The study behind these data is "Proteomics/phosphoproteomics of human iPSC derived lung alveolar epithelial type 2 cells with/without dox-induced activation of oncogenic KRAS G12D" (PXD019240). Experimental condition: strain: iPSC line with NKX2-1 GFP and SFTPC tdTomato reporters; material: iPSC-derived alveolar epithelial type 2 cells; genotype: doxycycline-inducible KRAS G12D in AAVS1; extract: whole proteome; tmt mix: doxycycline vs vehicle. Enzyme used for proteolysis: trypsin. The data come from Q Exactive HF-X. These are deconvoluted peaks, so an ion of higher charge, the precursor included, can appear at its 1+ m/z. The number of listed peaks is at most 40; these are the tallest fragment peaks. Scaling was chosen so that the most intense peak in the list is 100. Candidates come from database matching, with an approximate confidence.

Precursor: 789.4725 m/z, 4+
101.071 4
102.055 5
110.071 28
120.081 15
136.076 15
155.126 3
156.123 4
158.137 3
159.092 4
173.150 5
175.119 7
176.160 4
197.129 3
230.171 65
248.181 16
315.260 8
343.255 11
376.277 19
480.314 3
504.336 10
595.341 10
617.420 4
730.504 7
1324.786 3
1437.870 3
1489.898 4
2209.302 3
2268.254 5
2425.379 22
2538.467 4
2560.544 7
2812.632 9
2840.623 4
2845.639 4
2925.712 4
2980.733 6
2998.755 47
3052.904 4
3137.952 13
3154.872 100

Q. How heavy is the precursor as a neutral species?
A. It is 3153.861 Da, since (m/z − 1.00728) × 4 gives that value.

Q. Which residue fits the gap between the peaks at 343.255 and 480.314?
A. That is a gap of 137.059, so it matches histidine (H) (residue mass 137.059).

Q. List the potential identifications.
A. [TMT6plex]-IHDVLC[Carbamidomethyl]K[TMT6plex]LVEK[TMT6plex]GETDLIQK[TMT6plex] - 99%

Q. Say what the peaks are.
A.
mz,ion
376.277,y1
504.336,y2
617.420,y3
730.504,y4
1489.898,y9
2560.544,y16
2812.632,y18
343.255,b1
480.314,b2
595.341,b3
1324.786,b7
1437.870,b8
2209.302,b13
2425.379,b15
2538.467,b16
315.260,a1
3154.872,prec
101.071,imm(Q)
102.055,imm(E)
110.071,imm(H)
230.171,whole tag

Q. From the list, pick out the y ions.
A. y1, y2, y3, y4, y9, y16 and y18.